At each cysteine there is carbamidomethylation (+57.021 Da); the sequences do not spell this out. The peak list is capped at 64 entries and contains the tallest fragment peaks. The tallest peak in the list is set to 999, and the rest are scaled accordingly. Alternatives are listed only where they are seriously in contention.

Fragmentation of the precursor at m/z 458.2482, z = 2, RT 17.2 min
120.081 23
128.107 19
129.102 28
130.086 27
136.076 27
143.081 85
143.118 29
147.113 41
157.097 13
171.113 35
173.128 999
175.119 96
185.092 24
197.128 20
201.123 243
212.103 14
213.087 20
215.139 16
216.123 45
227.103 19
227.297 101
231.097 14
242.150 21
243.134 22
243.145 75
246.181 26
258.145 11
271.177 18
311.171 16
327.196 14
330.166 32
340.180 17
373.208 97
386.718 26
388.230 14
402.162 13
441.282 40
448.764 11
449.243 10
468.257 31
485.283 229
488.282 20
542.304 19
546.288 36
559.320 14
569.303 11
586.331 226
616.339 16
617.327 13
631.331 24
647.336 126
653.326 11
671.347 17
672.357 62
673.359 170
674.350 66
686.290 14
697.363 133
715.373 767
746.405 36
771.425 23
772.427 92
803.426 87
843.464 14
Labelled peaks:
173.13  a2
715.37  y6
201.12  b2
485.28  y4
586.33  y5
697.36  y6-H2O
175.12  y1
243.15  y4(2+)
330.17  b3
468.26  y4-NH3
243.13  int. IE
213.09  int. ET-H2O
215.14  int. IE-CO
311.17  int. PNV
231.10  int. ET
388.23  y3
212.10  int. PN
569.30  y5-NH3
449.24  parent-H2O(2+)
Ranking:
1. SIETPNVR (prob. 0.99)
Modifications: none | Elemental formula: C38H66N12O14 | Calculated mass: 914.4821 Da | Mass error: -0.3 ppm | Cleavages seen: 5 of 7 | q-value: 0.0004 | Protein: Delta-sarcoglycan (SGCD, Q92629) | Location: 176-183 | Stretches of unproven order: S1-I2, N6-V7
Likely interfering peptide: AAVGELPEK/2 at m/z 457.25, with b2 143.08, y1 147.11, b3 242.15, y3 373.21, y6 672.36, y7 771.43

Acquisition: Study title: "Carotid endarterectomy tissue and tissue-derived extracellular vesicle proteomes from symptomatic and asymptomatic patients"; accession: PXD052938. The sample was obtained from Homo sapiens. The digestion used trypsin. Recorded with HCD fragmentation (instrument: Orbitrap Exploris 480).